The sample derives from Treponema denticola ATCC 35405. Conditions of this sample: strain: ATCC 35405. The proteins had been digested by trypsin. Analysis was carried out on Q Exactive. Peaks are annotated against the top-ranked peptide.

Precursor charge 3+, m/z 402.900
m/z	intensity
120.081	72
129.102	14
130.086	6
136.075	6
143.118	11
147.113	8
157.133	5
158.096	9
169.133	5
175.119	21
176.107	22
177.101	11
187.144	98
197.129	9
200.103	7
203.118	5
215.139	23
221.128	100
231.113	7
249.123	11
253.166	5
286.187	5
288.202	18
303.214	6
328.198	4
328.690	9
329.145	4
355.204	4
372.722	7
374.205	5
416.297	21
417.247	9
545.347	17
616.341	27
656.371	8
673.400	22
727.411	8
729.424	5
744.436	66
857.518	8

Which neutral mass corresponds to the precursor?
1205.678 Da, i.e. (m/z − 1.00728) × 3.

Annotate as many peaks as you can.
221.13 a2; 187.14 internal TL-CO; 120.08 imm(F); 744.44 y6; 215.14 internal TL; 673.40 y5; 416.30 y3; 545.35 y4; 129.10 y1-H2O; 249.12 b2; 328.69 y5-NH3++; 197.13 internal TL-H2O; 727.41 y6-NH3; 656.37 y5-NH3; 147.11 y1; 857.52 y7; 200.10 internal AQ; 372.72 y6++; 231.11 b2-H2O; 303.21 y2; 130.09 y1-NH3; 286.19 y2-NH3; 328.20 y5-H2O++; 329.15 internal AQE

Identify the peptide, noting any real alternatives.
TFTLAQELRK 99%

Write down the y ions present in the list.
y1, y2, y3, y4, y5, y6 and y7.